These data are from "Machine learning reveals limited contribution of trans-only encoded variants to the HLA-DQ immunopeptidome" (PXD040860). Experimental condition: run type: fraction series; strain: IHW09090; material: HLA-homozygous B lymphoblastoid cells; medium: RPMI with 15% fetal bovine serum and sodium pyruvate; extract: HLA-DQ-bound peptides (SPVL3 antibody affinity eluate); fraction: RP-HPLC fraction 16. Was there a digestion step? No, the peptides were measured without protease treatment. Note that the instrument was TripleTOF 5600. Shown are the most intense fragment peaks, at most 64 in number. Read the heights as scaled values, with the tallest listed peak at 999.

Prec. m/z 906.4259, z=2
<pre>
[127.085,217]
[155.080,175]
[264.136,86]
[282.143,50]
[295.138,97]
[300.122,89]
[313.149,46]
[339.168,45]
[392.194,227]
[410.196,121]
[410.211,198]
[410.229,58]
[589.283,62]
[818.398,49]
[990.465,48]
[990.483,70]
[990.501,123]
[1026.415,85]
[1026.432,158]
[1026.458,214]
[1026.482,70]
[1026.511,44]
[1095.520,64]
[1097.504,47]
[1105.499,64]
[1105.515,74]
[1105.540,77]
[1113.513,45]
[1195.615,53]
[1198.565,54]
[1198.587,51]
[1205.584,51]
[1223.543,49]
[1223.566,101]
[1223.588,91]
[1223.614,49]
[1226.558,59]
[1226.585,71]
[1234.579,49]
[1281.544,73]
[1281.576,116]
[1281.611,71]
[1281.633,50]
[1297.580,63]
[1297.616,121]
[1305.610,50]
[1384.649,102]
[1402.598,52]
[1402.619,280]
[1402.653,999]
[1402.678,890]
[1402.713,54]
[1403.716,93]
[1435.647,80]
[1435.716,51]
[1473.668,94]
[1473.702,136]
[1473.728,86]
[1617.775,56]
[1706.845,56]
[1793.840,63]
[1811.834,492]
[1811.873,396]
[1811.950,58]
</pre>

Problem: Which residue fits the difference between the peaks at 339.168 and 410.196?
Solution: Subtraction gives 71.028, which matches the residue mass of alanine (A) (71.037).

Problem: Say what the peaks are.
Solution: y6 589.283; y10 990.483; y11 +D 1105.515; y12 +E 1234.579; y13 +A 1305.610; y14 +P 1402.653; y15 +A 1473.668; b2 +GP 155.080; b4 +PS 339.168; b5 +A 410.196; b13 1223.566; b15 +PD 1435.647; b17++ +SI 818.398; y14-H2O 1384.649; b5-H2O 392.194; b12-NH3 1105.499; b17-H2O 1617.775; a2 127.085; prec 1811.834; int(PPS-H2O) 264.136; int(PPS) 282.143; int(PDS) 300.122

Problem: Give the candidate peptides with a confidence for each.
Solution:
#1 GPPSAPAEDRSGTPDSIAS, 99%